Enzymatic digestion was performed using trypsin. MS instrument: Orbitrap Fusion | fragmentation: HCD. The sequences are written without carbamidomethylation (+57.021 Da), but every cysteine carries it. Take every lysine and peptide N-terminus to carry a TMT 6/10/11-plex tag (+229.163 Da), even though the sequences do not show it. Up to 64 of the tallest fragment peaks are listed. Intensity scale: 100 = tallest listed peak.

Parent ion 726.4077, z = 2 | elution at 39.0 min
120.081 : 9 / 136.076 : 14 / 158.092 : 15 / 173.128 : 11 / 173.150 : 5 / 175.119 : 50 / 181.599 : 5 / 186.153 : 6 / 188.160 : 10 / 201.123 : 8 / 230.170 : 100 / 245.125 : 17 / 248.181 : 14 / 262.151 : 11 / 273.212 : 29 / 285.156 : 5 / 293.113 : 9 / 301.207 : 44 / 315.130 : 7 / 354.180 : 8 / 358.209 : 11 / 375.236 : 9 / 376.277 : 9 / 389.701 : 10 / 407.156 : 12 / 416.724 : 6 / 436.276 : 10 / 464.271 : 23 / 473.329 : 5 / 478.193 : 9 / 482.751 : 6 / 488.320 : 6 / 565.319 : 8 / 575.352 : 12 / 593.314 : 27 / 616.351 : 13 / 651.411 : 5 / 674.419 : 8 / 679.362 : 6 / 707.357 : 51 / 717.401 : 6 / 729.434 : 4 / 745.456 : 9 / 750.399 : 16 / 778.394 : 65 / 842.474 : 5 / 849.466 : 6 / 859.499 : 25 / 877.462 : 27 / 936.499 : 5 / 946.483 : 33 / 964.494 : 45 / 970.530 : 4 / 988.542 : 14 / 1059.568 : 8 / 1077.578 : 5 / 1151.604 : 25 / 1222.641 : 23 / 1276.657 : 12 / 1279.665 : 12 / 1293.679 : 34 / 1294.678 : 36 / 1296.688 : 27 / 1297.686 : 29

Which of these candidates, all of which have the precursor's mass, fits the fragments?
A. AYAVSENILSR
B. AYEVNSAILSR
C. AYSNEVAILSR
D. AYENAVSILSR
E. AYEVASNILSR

Candidate D: AYENAVSILSR. Matching the b and y ions to the spectrum gives 10 for A, 12 for B, 10 for C, 18 for D and 12 for E.

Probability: 99%
Identified fragments: y1 (175.119); y2 (262.151); y3 (375.236); y4 (488.320); y5 (575.352); y6 (674.419); y7 (745.456); y8 (859.499); y9 (988.542); y10 (1151.604); b1 (301.207); b2 (464.271); b3 (593.314); b4 (707.357); b5 (778.394); b6 (877.462); b7 (964.494); b8 (1077.578); y1-17 (158.092); y2-17 (245.125); y3-17 (358.209); y8-17 (842.474); y9-18 (970.530); b7-18 (946.483); b8-18 (1059.568); a1 (273.212); a2 (436.276); a3 (565.319); a4 (679.362); a5 (750.399); a6 (849.466); a7 (936.499); parent-18^2 (717.401); int SI-28 (173.128); int SI (201.123); int NAV (285.156); int YE (293.113); int ENA (315.130); int YEN (407.156); int YENA (478.193); Y immonium (136.076); cleaved tag (230.170)